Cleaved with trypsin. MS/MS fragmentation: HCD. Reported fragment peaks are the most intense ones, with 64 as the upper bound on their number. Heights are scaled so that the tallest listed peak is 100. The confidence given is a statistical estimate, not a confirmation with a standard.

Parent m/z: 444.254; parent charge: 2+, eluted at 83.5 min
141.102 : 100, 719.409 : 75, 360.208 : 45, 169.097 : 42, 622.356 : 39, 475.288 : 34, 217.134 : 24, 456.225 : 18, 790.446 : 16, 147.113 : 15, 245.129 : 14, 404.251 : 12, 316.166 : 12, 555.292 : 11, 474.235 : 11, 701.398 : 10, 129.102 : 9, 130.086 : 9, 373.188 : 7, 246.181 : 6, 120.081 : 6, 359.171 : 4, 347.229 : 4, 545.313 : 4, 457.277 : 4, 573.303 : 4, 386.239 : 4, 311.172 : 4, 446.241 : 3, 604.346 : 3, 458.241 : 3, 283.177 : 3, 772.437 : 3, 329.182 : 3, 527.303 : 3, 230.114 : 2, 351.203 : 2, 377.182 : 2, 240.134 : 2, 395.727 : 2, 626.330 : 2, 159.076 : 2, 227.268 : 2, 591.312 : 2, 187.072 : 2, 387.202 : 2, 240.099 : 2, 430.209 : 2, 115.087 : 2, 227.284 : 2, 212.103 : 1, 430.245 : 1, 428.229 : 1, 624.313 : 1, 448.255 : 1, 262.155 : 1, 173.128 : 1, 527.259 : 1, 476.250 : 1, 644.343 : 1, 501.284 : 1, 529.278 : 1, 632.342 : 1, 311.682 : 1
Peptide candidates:
1. PAPFAGTVK	secure, 99%
Modified residues: none; Formula: C42H66N10O11; Share of listed intensity explained: 86%; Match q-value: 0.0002; Peptide ends: one end was not made by the enzyme; Stretches of unproven order: none
Fragment ions:
120.081,Imm-F
129.102,y(1)-H2O
130.086,y(1)-NH3
141.102,a(2)
147.113,y(1)
159.076,int(GT)
169.097,b(2)
212.103,int(AGT-H2O)
217.134,int(PF-CO)
230.114,int(AGT)
245.129,int(PF)
246.181,y(2)
311.682,y(6)++
316.166,int(APF)
329.182,int(AGTV)
347.229,y(3)
351.203,y(7)-H2O++
360.208,y(7)++
373.188,int(PFAG)
377.182,int(FAGT)
386.239,y(4)-H2O
387.202,int(APFA)
395.727,y(8)++
404.251,y(4)
457.277,y(5)-H2O
474.235,int(PFAGT)
475.288,y(5)
573.303,int(PFAGTV)
604.346,y(6)-H2O
622.356,y(6)
624.313,b(7)-H2O
701.398,y(7)-H2O
719.409,y(7)
772.437,y(8)-H2O
790.446,y(8)